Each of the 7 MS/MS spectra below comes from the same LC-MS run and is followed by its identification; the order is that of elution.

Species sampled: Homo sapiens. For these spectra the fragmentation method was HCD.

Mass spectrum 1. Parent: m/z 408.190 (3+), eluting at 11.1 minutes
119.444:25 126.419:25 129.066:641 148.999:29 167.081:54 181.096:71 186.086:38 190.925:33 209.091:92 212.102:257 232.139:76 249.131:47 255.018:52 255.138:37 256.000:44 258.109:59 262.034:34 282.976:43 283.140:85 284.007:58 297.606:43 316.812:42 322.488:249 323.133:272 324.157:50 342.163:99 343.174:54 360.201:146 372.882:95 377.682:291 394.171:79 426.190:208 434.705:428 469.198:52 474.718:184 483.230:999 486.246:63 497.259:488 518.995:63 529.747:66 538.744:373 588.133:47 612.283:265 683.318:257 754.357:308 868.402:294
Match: GAEPNAADHQGR (prob. 0.99)
Explained peaks: b2+ (129.07), internal NA (186.09), internal PN (212.10), y2+ (232.14), y4++ (249.13), b3+ (258.11), internal PNA (283.14), y9+++ (322.49), y6++ (342.16), y3-NH3+ (343.17), y3+ (360.20), y7++ (377.68), y8-NH3++ (426.19), y8++ (434.71), b5+ (469.20), y9-NH3++ (474.72), y9++ (483.23), y4+ (497.26), y10-H2O++ (538.74), y5+ (612.28), y6+ (683.32), y7+ (754.36), y8+ (868.40)

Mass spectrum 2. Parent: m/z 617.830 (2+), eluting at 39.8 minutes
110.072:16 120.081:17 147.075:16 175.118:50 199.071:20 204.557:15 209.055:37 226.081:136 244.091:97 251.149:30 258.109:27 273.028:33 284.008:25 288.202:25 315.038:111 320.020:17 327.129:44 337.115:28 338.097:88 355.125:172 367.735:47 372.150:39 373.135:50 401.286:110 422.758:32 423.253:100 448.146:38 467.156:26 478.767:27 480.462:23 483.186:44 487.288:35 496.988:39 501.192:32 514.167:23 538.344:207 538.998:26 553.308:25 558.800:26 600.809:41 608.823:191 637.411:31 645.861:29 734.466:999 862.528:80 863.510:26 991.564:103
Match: ENEQPVHLLR (prob. 0.99)
Explained peaks: imm. H (110.07), y1+ (175.12), b2-H2O+ (226.08), b2+ (244.09), internal HL (251.15), internal EQ (258.11), y2+ (288.20), b3-H2O+ (355.13), y6++ (367.74), internal NEQ (372.15), b3+ (373.14), y3+ (401.29), y7-NH3++ (423.25), b4-H2O+ (483.19), b4+ (501.19), y4+ (538.34), y9++ (553.31), p-H2O++ (608.82), y5+ (637.41), y6+ (734.47), y7+ (862.53), y8+ (991.56)

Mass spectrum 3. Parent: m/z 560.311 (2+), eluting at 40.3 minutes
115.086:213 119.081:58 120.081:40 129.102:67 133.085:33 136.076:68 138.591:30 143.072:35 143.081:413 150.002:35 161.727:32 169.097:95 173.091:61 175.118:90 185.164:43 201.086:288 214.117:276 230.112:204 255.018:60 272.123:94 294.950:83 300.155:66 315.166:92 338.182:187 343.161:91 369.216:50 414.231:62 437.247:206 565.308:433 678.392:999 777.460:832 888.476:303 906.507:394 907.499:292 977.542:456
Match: AAAEVLQVYR (prob. 0.99)
Explained peaks: a2+ (115.09), imm. Y (136.08), b2+ (143.08), internal AE-CO (173.09), y1+ (175.12), internal AE (201.09), b3+ (214.12), internal AAE (272.12), internal AEV (300.16), a4+ (315.17), y2+ (338.18), b4+ (343.16), y3+ (437.25), y4+ (565.31), y5+ (678.39), y6+ (777.46), y7+ (906.51), y8+ (977.54)

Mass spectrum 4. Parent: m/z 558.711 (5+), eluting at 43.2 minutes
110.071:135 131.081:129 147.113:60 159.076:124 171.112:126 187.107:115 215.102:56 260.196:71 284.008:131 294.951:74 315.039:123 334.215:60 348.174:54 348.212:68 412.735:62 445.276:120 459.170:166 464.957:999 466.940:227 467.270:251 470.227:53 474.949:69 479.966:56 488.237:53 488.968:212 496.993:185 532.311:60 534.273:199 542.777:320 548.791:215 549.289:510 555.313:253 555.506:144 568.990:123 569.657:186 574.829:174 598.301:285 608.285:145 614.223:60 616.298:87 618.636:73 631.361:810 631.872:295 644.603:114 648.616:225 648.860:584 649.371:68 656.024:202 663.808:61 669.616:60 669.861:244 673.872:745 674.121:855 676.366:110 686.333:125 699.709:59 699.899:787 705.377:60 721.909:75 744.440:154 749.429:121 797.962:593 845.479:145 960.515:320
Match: PTLRNLENEQPVHLLRPGPGPEGLR (prob. 0.90)
Explained peaks: imm. H (110.07), a2+ (171.11), b6++ (348.21), b7++ (412.74), y13+++ (466.94), y13+++ M+1 (467.27), y15+++ (532.31), b9++ (534.27), p-NH3^5 (555.31), y11++ (574.83), b10++ (598.30), y12++ (631.36), y18+++ (656.02), y13++ (699.90), y14++ (749.43), y15++ (797.96)

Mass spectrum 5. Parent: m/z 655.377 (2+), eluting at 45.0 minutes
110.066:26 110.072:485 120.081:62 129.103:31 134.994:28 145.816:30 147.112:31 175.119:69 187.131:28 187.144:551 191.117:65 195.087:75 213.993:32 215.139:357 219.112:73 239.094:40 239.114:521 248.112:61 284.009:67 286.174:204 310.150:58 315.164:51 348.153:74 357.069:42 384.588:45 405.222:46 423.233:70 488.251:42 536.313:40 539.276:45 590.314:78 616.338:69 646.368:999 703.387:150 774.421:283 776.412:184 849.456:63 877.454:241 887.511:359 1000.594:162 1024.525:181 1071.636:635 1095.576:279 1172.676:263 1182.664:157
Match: HTAILALNVAMR (prob. 0.99)
Explained peaks: imm. H (110.07), y1+ (175.12), b2+ (239.11), internal TAI (286.17), b3+ (310.15), b4-H2O+ (405.22), b4+ (423.23), b5+ (536.31), y5+ (590.31), p-H2O++ (646.37), y6+ (703.39), y7+ (774.42), y8+ (887.51), y9+ (1000.59), y10+ (1071.64), y11+ (1172.68)

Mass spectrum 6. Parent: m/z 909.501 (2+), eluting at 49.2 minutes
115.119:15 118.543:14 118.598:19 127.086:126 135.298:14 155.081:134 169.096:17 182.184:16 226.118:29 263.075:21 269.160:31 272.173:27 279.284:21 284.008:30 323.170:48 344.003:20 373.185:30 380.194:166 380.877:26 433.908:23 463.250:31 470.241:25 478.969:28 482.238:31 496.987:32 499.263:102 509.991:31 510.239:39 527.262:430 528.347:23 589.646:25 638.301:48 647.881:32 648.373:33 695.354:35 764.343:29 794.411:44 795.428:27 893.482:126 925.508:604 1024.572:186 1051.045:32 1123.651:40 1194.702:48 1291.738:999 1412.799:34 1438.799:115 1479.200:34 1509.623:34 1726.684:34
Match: GPPQFPAVVPGPSLEVAR (prob. 0.90)
Explained peaks: a2+ (127.09), b2+ (155.08), internal PA (169.10), internal PQ (226.12), internal PPQ (323.17), internal PQF (373.19), b4+ (380.19), y9++ (463.25), internal PPQF (470.24), a5+ (499.26), b5-NH3+ (510.24), b5+ (527.26), b7+ (695.35), b8+ (794.41), b9+ (893.48), y9+ (925.51), y10+ (1024.57), y11+ (1123.65), y12+ (1194.70), y13+ (1291.74), y14+ (1438.80)

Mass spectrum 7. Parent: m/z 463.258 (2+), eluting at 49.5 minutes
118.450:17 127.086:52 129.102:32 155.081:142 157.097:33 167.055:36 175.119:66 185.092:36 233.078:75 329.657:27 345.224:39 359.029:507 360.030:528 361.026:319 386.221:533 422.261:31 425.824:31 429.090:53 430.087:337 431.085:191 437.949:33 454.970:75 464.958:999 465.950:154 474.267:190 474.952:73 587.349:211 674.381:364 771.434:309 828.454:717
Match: PGPSLEVAR (prob. 0.99)
Explained peaks: a2+ (127.09), b2+ (155.08), internal PS-CO (157.10), y1+ (175.12), internal PS (185.09), y3+ (345.22), y7++ (386.22), y4+ (474.27), y5+ (587.35), y6+ (674.38), y7+ (771.43), y8+ (828.45)